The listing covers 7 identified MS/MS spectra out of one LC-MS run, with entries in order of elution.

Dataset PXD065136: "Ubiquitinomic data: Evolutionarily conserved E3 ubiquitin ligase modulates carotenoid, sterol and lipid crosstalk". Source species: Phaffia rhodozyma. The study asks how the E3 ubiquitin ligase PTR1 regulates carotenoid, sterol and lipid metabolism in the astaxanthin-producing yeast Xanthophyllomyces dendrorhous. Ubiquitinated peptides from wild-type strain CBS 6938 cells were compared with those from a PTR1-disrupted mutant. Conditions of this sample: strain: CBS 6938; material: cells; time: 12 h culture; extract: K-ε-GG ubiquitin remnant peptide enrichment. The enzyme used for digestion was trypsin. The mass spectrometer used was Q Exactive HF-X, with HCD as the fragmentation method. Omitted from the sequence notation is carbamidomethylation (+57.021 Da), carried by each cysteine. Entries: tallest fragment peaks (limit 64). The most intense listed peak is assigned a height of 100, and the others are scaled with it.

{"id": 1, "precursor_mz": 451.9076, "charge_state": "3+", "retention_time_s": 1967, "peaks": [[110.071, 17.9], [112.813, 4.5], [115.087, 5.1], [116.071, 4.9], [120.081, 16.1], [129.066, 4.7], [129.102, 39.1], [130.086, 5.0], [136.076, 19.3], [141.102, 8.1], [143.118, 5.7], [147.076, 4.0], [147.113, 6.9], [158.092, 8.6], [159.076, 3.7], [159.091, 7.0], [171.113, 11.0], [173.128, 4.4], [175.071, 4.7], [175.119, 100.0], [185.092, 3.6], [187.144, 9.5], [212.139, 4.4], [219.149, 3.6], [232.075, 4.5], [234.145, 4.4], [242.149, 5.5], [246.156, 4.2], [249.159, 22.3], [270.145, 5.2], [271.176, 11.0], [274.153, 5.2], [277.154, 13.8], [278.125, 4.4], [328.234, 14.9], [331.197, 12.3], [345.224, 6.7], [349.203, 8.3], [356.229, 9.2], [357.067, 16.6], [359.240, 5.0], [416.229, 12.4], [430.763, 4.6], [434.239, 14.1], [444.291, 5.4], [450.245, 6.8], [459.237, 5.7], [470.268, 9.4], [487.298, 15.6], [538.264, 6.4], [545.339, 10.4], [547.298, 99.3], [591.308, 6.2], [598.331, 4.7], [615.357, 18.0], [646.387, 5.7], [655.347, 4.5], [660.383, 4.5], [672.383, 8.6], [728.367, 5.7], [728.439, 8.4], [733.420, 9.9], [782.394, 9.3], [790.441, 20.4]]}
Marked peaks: 147.113 y1, 234.145 y2, 331.197 y3, 782.394 y7, 459.237 b4, 129.102 y1-H2O, 130.086 y1-NH3, 450.245 y4-H2O, 141.102 b3-H2O^2, 110.071 immonium H, 159.091 immonium W
Top hit: KVACIGAWHPSK (0.90)
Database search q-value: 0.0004

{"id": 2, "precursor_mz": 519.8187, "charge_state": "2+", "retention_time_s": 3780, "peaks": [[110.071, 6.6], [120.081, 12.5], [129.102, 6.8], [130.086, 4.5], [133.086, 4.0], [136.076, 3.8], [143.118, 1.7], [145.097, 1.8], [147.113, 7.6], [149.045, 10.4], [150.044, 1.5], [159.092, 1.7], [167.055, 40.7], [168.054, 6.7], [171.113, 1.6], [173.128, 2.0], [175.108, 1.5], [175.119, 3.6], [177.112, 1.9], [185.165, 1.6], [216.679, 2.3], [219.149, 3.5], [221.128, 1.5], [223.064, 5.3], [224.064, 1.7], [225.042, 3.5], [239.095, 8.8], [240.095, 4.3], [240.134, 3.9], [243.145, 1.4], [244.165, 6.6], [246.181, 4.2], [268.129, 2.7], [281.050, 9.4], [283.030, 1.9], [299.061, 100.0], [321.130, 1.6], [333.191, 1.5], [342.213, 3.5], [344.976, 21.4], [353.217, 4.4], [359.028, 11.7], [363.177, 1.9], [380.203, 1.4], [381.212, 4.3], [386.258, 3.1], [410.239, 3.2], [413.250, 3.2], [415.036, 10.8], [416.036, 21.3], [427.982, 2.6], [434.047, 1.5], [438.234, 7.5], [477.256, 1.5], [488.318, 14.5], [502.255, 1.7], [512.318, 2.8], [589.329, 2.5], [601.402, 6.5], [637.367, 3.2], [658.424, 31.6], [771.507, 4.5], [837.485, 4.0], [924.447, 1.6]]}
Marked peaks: 147.113 y1, 246.181 y2, 488.318 y3, 601.402 y4, 658.424 y5, 771.507 y6, 386.258 y6^2, 268.129 b3, 381.212 b4, 438.234 b5, 129.102 y1-H2O, 130.086 y1-NH3, 240.134 a3, 353.217 a4, 410.239 a5, 413.250 internal GIK[GG], 512.318 internal GIK[GG]V
Top hit: [Gln->pyro-Glu]-QGVLGIK[GG]VK (0.99)
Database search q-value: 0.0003

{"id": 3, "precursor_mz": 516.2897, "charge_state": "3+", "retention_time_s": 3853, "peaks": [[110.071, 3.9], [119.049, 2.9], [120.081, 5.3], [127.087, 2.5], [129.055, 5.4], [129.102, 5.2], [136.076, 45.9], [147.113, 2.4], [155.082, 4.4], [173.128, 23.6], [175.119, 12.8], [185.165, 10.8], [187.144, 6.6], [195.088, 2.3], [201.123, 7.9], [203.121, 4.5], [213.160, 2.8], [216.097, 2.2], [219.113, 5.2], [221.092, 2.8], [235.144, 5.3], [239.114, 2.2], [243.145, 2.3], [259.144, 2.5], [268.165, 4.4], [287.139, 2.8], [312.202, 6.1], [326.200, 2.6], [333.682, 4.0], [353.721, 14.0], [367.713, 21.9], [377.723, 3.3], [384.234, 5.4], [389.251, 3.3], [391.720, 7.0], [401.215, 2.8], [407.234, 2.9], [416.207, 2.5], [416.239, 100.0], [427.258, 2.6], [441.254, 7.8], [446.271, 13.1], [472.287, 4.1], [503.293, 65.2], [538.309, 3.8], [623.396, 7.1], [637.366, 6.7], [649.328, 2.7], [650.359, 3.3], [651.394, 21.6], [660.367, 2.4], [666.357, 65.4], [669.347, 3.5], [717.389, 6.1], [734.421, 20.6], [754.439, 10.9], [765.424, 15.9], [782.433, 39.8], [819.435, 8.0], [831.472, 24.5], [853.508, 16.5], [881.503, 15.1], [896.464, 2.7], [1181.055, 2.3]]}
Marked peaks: 175.119 y1, 389.251 y3, 446.271 y4, 503.293 y5, 666.357 y6, 333.682 y6^2, 765.424 y7, 896.464 y8, 660.367 y12^2, 717.389 y13^2, 384.234 b3, 538.309 b5, 651.394 b6, 326.200 b6^2, 782.433 b7, 391.720 b7^2, 881.503 b8, 441.254 b8^2, 243.145 y5-H2O^2, 649.328 y6-NH3, 623.396 a6, 754.439 a7, 853.508 a8, 127.087 internal PG-CO, 155.082 internal PG, 216.097 internal GGT, 221.092 internal YG, 268.165 internal PGL, 136.076 immonium Y
Top hit: LNRPGLMVYGGTIR (0.99)
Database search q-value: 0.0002

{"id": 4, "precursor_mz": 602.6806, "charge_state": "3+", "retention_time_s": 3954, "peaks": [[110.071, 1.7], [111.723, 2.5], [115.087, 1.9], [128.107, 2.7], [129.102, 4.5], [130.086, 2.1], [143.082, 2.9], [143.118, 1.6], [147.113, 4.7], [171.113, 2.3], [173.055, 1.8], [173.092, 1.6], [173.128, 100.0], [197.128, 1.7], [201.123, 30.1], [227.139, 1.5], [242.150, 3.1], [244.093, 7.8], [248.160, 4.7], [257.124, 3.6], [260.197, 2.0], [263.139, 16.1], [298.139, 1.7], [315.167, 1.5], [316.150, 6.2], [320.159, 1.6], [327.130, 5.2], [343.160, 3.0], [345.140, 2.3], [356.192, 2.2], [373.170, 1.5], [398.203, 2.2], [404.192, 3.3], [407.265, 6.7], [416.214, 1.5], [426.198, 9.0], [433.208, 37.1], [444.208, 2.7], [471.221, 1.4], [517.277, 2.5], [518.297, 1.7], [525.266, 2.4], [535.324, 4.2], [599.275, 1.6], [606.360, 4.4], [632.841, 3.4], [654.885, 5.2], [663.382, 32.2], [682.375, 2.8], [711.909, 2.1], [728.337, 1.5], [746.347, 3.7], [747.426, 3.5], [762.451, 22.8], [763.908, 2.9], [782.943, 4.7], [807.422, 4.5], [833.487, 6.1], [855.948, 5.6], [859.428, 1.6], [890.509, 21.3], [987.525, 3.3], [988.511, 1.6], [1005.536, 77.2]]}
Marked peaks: 147.113 y1, 248.160 y2, 606.360 y12^2, 654.885 y13^2, 711.909 y14^2, 747.426 y15^2, 782.943 y16^2, 143.082 b2, 242.150 b3, 129.102 y1-H2O, 130.086 y1-NH3, 173.092 y3-H2O^2, 115.087 a2
Top hit: AAVAANPGGRPLAIALDTK (0.90)
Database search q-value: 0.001

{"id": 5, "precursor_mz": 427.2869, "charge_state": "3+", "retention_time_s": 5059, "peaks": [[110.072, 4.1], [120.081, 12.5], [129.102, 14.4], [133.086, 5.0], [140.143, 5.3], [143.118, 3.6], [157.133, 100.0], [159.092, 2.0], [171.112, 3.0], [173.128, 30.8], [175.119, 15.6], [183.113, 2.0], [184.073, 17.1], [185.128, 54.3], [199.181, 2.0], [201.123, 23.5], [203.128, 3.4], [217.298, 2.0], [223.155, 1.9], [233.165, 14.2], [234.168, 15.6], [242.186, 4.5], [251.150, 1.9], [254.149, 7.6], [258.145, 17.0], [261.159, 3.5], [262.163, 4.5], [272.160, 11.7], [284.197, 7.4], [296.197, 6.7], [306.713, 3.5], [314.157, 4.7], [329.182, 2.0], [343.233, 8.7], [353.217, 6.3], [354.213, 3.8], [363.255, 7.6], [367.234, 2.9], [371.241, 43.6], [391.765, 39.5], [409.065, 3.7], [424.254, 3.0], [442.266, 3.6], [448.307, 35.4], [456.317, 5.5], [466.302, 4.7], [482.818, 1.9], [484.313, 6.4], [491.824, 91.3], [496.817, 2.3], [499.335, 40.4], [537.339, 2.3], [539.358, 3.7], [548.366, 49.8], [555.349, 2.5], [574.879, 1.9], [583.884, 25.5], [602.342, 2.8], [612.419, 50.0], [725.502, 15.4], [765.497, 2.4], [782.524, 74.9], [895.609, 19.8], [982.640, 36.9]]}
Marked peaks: 175.119 y1, 371.241 y3, 499.335 y4, 612.419 y5, 306.713 y5^2, 725.502 y6, 363.255 y6^2, 782.524 y7, 391.765 y7^2, 895.609 y8, 448.307 y8^2, 982.640 y9, 491.824 y9^2, 548.366 y10^2, 583.884 y11^2, 185.128 b2, 555.349 b6, 354.213 y3-NH3, 765.497 y7-NH3, 482.818 y9-H2O^2, 539.358 y10-H2O^2, 574.879 y11-H2O^2, 367.234 b4-H2O, 537.339 b6-H2O, 157.133 a2, 143.118 internal LG-CO, 171.112 internal LG, 173.128 internal IS-CO, 183.113 internal IS-H2O, 201.123 internal IS, 242.186 internal LK, 254.149 internal AIS-H2O, 258.145 internal SLG, 272.160 internal AIS, 284.197 internal LGL
Top hit: LAISLGLLKPVR (0.99)
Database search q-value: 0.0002

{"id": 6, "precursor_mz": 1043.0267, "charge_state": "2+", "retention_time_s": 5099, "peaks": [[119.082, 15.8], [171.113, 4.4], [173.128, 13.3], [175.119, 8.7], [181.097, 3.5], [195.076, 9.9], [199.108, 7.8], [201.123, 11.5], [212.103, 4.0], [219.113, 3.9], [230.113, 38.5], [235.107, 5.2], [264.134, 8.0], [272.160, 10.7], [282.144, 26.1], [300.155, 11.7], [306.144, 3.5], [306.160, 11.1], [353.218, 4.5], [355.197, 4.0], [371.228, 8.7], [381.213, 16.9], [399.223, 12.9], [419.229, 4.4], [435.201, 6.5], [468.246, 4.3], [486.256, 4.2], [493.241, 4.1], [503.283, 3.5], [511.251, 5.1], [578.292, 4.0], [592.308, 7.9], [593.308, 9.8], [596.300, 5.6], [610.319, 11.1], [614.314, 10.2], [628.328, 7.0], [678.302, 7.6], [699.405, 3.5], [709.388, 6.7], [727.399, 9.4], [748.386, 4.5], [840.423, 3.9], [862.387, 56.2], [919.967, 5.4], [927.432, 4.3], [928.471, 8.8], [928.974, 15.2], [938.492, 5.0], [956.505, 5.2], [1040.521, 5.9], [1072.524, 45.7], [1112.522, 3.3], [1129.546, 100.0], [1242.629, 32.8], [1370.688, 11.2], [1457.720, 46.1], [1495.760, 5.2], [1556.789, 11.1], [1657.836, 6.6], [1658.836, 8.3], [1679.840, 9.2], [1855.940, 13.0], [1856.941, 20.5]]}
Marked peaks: 175.119 y1, 306.160 y2, 435.201 y3, 678.302 y5, 862.387 y7, 1072.524 y9, 1129.546 y10, 1242.629 y11, 1370.688 y12, 1457.720 y13, 1556.789 y14, 1657.836 y15, 1855.940 y17, 928.471 y17^2, 230.113 b2, 628.328 b6, 956.505 b9, 1112.522 y10-NH3, 919.967 y17-NH3^2, 212.103 b2-H2O, 511.251 b5-H2O, 610.319 b6-H2O, 938.492 b9-H2O, 171.113 internal LG, 173.128 internal TV-CO, 181.097 internal PT-H2O, 199.108 internal PT, 201.123 internal TV, 282.144 internal PTT-H2O, 300.155 internal PTT, 355.197 internal LPSG, 399.223 internal PTTV, 486.256 internal PTTVS, 614.314 internal PTTVSQ, 928.974 y17^2+i, 1658.836 y15+i, 1856.941 y17+i
Top hit: TQPTTVSQLGPLPSGWEMR (0.99)
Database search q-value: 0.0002

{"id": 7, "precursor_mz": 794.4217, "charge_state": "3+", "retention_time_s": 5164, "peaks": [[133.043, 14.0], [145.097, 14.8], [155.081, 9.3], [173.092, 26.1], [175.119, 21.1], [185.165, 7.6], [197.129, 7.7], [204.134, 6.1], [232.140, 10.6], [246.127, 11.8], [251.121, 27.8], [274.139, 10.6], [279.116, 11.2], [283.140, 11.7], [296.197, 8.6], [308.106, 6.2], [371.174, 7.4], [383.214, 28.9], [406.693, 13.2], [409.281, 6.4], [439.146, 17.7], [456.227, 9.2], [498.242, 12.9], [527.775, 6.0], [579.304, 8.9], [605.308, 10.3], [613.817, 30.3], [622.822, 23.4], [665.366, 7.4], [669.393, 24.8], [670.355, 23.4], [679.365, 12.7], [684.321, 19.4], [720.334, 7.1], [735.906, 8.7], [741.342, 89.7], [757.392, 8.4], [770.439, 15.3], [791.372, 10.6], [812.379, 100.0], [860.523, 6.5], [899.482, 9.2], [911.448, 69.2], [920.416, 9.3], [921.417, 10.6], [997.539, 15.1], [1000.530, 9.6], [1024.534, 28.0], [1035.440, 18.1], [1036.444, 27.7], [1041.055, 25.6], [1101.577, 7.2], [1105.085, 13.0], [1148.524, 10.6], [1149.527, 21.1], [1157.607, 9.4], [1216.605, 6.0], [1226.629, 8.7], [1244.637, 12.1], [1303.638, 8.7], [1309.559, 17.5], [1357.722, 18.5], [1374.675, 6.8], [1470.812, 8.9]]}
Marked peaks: 175.119 y1, 383.214 y3, 498.242 y4, 684.321 y5, 741.342 y6, 371.174 y6^2, 812.379 y7, 406.693 y7^2, 911.448 y8, 456.227 y8^2, 1024.534 y9, 997.539 y19^2, 1041.055 y20^2, 1105.085 y21^2, 173.092 b2, 757.392 b8, 1157.607 b12, 579.304 b12^2, 1244.637 b13, 622.822 b13^2, 1357.722 b14, 679.365 b14^2, 1470.812 b15, 735.906 b15^2, 155.081 b2-H2O, 283.140 b3-H2O, 1226.629 b13-H2O, 613.817 b13-H2O^2, 670.355 b14-H2O^2, 145.097 a2
Top hit: ATQSGGVRPFGVSLLVAGWDAHR (0.99)
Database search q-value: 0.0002